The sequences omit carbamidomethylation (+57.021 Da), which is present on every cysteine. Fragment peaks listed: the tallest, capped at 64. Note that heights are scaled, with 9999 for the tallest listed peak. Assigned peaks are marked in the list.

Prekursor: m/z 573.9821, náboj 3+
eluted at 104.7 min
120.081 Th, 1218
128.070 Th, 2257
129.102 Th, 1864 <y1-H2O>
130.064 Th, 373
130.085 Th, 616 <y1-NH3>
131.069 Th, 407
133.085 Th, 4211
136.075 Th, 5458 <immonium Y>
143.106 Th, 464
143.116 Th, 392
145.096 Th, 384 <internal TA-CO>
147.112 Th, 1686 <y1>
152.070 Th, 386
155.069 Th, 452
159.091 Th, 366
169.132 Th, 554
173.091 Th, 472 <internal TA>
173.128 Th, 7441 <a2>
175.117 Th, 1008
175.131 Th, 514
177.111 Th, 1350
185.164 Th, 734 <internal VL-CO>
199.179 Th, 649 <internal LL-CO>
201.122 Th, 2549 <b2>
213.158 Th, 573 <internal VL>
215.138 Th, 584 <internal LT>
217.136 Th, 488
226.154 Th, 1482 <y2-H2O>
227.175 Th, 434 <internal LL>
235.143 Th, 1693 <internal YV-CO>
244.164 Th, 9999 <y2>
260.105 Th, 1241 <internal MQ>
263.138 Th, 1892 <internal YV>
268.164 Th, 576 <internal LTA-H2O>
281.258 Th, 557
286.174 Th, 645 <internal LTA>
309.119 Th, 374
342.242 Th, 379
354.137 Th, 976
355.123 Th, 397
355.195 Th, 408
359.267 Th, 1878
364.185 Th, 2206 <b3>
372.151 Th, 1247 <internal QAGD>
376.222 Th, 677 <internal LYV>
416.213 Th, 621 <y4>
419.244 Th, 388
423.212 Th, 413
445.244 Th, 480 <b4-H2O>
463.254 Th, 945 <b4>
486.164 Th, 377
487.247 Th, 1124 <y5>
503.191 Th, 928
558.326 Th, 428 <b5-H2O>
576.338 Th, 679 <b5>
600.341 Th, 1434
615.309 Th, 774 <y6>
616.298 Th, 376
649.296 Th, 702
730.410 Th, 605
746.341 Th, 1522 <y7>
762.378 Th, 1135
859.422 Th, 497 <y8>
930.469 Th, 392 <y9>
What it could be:
1) SLYVLLTALMQAGDPK, 99%
PTMs: none; Formula: C78H130N18O23S; Monoisotopic mass: 1718.9277 Da; Mass error: -1.9 ppm; Explained intensity: 67%; Cleavages seen: 12 of 15; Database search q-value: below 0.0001; Source protein: HTH cro/C1-type domain-containing protein (NITMOv2_3167, A0A0K2GF37); Taxon: Nitrospira moscoviensis; Stretches of unproven order: S1-L2, L6-T7, G13-D14

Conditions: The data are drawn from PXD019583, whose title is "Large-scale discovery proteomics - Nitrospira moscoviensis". Sample species: Nitrospira moscoviensis. Sample conditions: run type: fraction series; strain: M-1; genome: NZ_CP011801.1; material: cells; medium: NOB mineral salts medium with nitrite; setting: membrane bioreactor, steady state; extract: soluble protein fraction, high pH reversed-phase fractionated; fraction: high pH fraction 8. Digest: trypsin. Mass spectrometer used: Q Exactive.